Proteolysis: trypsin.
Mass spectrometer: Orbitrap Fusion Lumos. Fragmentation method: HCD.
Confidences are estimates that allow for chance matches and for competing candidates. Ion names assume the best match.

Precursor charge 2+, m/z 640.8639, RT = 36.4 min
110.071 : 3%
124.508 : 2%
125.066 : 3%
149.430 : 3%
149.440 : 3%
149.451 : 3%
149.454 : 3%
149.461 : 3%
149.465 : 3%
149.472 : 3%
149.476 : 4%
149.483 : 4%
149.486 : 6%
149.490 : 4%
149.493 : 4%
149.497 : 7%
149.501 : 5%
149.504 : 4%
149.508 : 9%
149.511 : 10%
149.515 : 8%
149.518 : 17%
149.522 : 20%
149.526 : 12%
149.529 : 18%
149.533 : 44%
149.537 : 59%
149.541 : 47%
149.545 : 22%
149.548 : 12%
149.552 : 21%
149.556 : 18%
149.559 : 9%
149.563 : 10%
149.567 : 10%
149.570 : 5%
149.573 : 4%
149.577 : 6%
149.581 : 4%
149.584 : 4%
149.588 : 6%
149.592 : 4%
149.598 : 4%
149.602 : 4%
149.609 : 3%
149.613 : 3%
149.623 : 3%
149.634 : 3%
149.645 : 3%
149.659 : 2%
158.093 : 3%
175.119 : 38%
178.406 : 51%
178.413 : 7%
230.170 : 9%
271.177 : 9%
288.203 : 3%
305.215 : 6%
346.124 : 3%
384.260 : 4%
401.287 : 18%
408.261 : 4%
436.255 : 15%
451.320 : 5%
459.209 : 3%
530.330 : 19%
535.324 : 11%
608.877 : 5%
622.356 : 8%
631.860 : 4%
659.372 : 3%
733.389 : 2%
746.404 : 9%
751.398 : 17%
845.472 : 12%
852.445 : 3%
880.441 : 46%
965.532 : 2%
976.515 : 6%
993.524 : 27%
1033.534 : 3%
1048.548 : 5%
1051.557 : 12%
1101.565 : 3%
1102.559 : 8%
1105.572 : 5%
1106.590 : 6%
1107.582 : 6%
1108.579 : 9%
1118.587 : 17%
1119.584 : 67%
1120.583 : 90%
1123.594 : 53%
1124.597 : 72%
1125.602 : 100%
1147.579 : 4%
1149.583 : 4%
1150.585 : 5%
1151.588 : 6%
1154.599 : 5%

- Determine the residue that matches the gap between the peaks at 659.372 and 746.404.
  The interval measures 87.032 and matches serine (S), residue mass 87.032.

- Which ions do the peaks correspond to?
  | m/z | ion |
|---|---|
| 175.119 | y1 +R |
| 288.203 | y2 +I |
| 401.287 | y3 +L |
| 530.330 | y4 +E |
| 659.372 | y5 +E |
| 746.404 | y6 +S |
| 845.472 | y7 +V |
| 436.255 | b1 +(+304.21)-M |
| 535.324 | b2 +V |
| 622.356 | b3 +S |
| 751.398 | b4 +E |
| 880.441 | b5 +E |
| 993.524 | b6 +L |
| 158.093 | y1-NH3 |
| 271.177 | y2-NH3 |
| 384.260 | y3-NH3 |
| 733.389 | b4-H2O |
| 408.261 | a1 |
| 852.445 | a5 |
| 965.532 | a6 |
| 631.860 | parent-H2O++ |
| 305.215 | intact tag |

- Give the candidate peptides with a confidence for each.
  * (+304.21)-MVSEELIR 0.99

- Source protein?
  Serine/threonine-protein kinase mTOR (MTOR, P42345), residues 2011 to 2018.

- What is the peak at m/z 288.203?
  Assignment for m/z 288.203: y2, i.e. the last 2 residues (IR), charge 1+.

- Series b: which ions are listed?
  b1, b2, b3, b4, b5 and b6.